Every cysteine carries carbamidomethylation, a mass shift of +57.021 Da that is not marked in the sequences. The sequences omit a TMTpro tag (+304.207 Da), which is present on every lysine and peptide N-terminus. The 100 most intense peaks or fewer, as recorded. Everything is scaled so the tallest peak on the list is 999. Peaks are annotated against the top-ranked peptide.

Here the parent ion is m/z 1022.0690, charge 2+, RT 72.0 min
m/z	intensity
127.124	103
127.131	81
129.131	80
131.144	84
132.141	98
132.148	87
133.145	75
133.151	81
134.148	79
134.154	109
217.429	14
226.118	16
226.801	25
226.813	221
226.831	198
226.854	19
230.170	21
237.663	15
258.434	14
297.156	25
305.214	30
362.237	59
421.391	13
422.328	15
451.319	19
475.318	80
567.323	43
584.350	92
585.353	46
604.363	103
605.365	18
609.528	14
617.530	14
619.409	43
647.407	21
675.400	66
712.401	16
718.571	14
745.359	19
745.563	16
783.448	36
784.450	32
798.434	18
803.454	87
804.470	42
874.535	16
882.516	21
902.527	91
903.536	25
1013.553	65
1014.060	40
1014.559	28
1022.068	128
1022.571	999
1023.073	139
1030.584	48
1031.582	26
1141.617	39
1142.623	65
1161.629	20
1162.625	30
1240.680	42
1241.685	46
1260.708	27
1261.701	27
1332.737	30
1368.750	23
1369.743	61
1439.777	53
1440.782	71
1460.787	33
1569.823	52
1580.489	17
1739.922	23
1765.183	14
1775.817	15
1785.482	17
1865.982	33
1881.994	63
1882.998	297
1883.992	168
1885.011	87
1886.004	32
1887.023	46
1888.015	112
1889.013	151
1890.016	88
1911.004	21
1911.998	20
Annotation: 584.350 y6; 712.401 y7; 783.448 y8; 882.516 y9; 1013.553 y10; 1141.617 y11; 1240.680 y12; 1368.750 y13; 1439.777 y14; 362.237 b1; 475.318 b2; 604.363 b3; 675.400 b4; 803.454 b5; 902.527 b6; 1030.584 b7; 1161.629 b8; 1260.708 b9; 567.323 y6-NH3; 647.407 a4; 874.535 a6; 1022.068 precursor++; 226.118 int(PGA); 297.156 int(AQP); 305.214 whole tag; 127.124 tag reporter; 127.131 tag reporter; 129.131 tag reporter; 131.144 tag reporter; 132.141 tag reporter; 132.148 tag reporter; 133.145 tag reporter; 133.151 tag reporter; 134.148 tag reporter; 134.154 tag reporter; 585.353 y6 isotope; 605.365 b3 isotope; 784.450 y8 isotope; 903.536 b6 isotope; 1014.559 y10 isotope; 1031.582 b7 isotope; 1241.685 y12 isotope; 1261.701 b9 isotope; 1440.782 y14 isotope
Candidates: {"GLEAQVQMVAQPGAALR": 0.99}
PTMs: only the fixed ones
Calculated monoisotopic mass: 2042.1267 Da
Mass error: -1.6 ppm
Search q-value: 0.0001

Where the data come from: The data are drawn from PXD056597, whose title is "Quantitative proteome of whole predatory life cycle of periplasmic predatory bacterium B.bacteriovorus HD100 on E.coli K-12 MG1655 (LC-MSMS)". The sample comes from Bdellovibrio bacteriovorus HD100. The protease here was trypsin. Instrument | Orbitrap Fusion Lumos.